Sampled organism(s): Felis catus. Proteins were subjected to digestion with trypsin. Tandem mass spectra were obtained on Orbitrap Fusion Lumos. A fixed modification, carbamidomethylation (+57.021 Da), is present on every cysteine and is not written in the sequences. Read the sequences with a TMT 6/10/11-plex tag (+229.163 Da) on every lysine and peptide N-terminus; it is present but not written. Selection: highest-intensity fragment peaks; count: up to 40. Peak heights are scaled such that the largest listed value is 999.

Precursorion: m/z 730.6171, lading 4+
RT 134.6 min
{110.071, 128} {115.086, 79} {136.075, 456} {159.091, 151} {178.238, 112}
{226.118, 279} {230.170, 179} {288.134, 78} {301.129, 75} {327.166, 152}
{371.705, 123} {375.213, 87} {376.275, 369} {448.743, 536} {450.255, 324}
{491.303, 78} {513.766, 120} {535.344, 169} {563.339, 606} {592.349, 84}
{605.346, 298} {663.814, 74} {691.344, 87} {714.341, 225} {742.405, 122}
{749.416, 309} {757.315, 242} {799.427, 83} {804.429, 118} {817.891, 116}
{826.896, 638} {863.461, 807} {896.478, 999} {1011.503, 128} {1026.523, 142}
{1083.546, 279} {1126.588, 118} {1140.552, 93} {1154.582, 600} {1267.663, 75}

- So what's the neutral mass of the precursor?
  Mass (neutral) 2918.439 Da, computed as (m/z − 1.00728) × 4.

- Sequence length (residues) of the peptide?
  Its length is 21 residues.

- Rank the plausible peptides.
  GYIWNYGAIPQTWEDPGHNDK (high, 99%)

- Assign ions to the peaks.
  m/z 110.07: Imm-H
m/z 136.08: Imm-Y
m/z 159.09: Imm-W
m/z 226.12: internal PQ
m/z 230.17: intact tag
m/z 288.13: internal TW
m/z 301.13: internal WN
m/z 327.17: internal PQT
m/z 371.71: y(4)++
m/z 376.28: y(1)
m/z 448.74: y(6)++
m/z 450.26: b(2)
m/z 491.30: y(2)
m/z 535.34: a(3)
m/z 563.34: b(3)
m/z 605.35: y(3)
m/z 663.81: y(9)++
m/z 714.34: y(10)++
m/z 742.41: y(4)
m/z 749.42: b(4)
m/z 757.32: internal PQTWED
m/z 799.43: y(5)
m/z 817.89: y(12)-H2O++
m/z 826.90: y(12)++
m/z 863.46: b(5)
m/z 896.48: y(6)
m/z 1011.50: y(7)
m/z 1026.52: b(6)
m/z 1083.55: b(7)
m/z 1126.59: a(8)
m/z 1140.55: y(8)
m/z 1154.58: b(8)
m/z 1267.66: b(9)

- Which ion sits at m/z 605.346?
  The ion y(3) gives the peak at m/z 605.346; it corresponds to the last 3 residues (NDK), charge 1+.

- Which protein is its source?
  inorganic diphosphatase (PPA1, A0ABI7YW96), residues 89 to 109.

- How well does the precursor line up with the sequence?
  A theoretical m/z of 730.6171 puts the error at 0.0 ppm.